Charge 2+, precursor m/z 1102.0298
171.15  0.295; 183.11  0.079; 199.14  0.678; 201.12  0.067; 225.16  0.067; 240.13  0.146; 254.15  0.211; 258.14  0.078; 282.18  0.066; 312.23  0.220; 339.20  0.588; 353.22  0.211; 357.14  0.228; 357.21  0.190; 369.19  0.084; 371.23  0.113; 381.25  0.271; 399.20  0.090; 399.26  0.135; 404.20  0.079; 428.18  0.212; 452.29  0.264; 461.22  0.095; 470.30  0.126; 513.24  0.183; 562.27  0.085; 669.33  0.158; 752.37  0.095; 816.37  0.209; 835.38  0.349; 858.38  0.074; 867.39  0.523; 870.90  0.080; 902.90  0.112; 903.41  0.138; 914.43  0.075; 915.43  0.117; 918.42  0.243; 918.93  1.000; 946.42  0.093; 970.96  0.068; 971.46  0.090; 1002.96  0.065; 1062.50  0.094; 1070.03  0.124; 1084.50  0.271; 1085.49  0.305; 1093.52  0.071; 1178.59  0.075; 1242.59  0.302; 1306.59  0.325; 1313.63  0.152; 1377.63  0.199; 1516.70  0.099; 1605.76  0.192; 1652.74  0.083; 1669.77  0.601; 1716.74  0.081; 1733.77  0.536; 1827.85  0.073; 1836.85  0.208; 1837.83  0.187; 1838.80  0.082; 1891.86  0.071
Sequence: VVISAPSGDAPM(+15.99)FVM(+15.99)GVNHDK (0.99)
Modified residues: oxidation on M12 and oxidation on M15
Molecular formula: C95H151N25O31S2
Monoisotopic mass: 2202.0449 Da
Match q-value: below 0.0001
Taxon: Ectocarpus siliculosus
Residues whose order the peaks leave open: P6-D9, P11-M12, G16-V17, D20-K21
Fragment annotation: 399.20 (y3+); 513.24 (y4+); 669.33 (y6+); 816.37 (y7+); 915.43 (y8+); 1062.50 (y9+); 1306.59 (y11+); 1377.63 (y12+); 1733.77 (y16+); 867.39 (y16++); 902.90 (y17++); 946.42 (y18++); 1002.96 (y19++); 199.14 (b2+); 312.23 (b3+); 399.26 (b4+); 470.30 (b5+); 971.46 (b19++); 752.37 (y7-CH4SO+); 1242.59 (y11-CH4SO+); 1313.63 (y12-CH4SO+); 1669.77 (y16-CH4SO+); 1716.74 (y16-NH3+); 835.38 (y16-CH4SO++); 858.38 (y16-H2O++); 870.90 (y17-CH4SO++); 914.43 (y18-CH4SO++); 970.96 (y19-CH4SO++); 381.25 (b4-H2O+); 452.29 (b5-H2O+); 171.15 (a2+); 1070.03 (prec-CH4SO++); 1093.52 (prec-NH3++); 183.11 (internal-IS-H2O); 201.12 (internal-IS); 357.14 (internal-PSGD); 371.23 (internal-VISA); 428.18 (internal-PSGDA); 903.41 (y17++ iso1)

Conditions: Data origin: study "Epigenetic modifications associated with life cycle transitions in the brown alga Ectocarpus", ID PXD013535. Material from Ectocarpus siliculosus was analysed. Sample conditions: strain: Ec32; material: histones from isolated nuclei; extract: acid-extracted histones, SDS-PAGE gel band, protease digest. The protease here was trypsin. Tandem mass spectra were obtained on Q Exactive HF-X by means of HCD fragmentation.